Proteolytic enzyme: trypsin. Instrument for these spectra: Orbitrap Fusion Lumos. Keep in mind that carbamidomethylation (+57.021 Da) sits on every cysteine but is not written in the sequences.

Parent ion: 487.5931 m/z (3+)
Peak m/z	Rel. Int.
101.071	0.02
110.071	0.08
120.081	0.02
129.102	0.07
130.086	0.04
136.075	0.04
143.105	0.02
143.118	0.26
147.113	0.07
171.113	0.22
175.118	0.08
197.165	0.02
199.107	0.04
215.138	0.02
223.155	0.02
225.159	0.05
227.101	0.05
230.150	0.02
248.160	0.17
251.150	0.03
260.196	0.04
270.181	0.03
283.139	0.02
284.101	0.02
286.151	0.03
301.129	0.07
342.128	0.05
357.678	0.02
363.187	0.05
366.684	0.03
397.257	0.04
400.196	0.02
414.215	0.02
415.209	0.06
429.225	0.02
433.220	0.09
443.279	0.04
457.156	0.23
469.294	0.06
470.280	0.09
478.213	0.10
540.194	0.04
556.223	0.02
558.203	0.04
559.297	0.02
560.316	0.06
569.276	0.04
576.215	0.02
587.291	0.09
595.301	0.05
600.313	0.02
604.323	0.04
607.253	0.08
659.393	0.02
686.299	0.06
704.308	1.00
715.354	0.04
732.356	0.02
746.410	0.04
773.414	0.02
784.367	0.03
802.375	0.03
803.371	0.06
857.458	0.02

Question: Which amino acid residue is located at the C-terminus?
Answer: Lysine (K)

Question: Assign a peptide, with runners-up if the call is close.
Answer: ERFPGQSVYHIK (0.99)

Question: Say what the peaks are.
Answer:
  147.113 y1
  260.196 y2
  397.257 y3
  560.316 y4
  659.393 y5
  746.410 y6
  286.151 b2
  433.220 b3
  587.291 b5
  715.354 b6
  802.375 b7
  129.102 y1-H2O
  130.086 y1-NH3
  857.458 y7-NH3
  429.225 y7-NH3^2+
  415.209 b3-H2O
  569.276 b5-H2O
  784.367 b7-H2O
  559.297 a5
  283.139 internal-PGQ
  400.196 internal-VYH
  414.215 internal-YHI
  101.071 Q immonium
  110.071 H immonium
  120.081 F immonium
  136.075 Y immonium